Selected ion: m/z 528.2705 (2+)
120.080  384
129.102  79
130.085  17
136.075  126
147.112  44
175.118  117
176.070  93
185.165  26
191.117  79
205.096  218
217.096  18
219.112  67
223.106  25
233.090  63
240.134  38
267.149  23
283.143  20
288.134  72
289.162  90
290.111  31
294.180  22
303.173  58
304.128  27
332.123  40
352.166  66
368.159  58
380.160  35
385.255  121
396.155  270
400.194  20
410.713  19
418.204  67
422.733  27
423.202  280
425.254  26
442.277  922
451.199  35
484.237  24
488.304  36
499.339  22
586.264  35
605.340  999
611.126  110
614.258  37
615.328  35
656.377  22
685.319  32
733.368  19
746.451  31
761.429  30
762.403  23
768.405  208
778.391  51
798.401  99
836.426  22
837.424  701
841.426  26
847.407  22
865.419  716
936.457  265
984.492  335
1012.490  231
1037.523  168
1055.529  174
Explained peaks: y(1) +R at 175.12, y(3) +PL at 385.26, y(4) +G at 442.28, y(5) +Y at 605.34, y(5) 2+ at 303.17, y(6) +Y at 768.41, y(7) +S[Dehydrated] at 837.42, y(8) +F at 984.49, b(2) +AF at 219.11, b(3) +S[Dehydrated] at 288.13, b(4) +Y at 451.20, b(5) +Y at 614.26, y(4)-NH3 at 425.25, y(8)-NH3 2+ at 484.24, a(2) at 191.12, a(4) at 423.20, a(5) at 586.26, p at 1055.53, S[Dehydrated]Y-CO internal at 205.10, FS[Dehydrated] internal at 217.10, S[Dehydrated]Y internal at 233.09, FS[Dehydrated]Y internal at 380.16, S[Dehydrated]YY internal at 396.16, imm(F) at 120.08, imm(Y) at 136.08
Top candidate: AFS[Dehydrated]YYGPLR
Match probability: 0.90
Modified residues: dehydration on S3; Formula: C52H70N12O12; Theoretical neutral mass: 1054.5236 Da; From protein: Serine/arginine-rich splicing factor 7 (Srsf7, Q8BL97); Location: 59-67; Protein's organism: Mus musculus

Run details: The analysed material came from Mus musculus. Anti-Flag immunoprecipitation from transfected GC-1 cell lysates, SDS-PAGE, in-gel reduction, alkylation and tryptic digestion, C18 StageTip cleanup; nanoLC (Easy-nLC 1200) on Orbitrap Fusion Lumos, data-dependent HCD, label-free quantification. Sample details: strain: GC-1 spermatogonial cell line; material: cell lysate; genotype: Flag-SENP8 overexpression; extract: anti-Flag immunoprecipitation, in-gel digest. The proteins had been digested by trypsin. Instrument: Orbitrap Fusion Lumos. Fragment peaks have been charge-reduced to 1+ wherever their charge could be determined.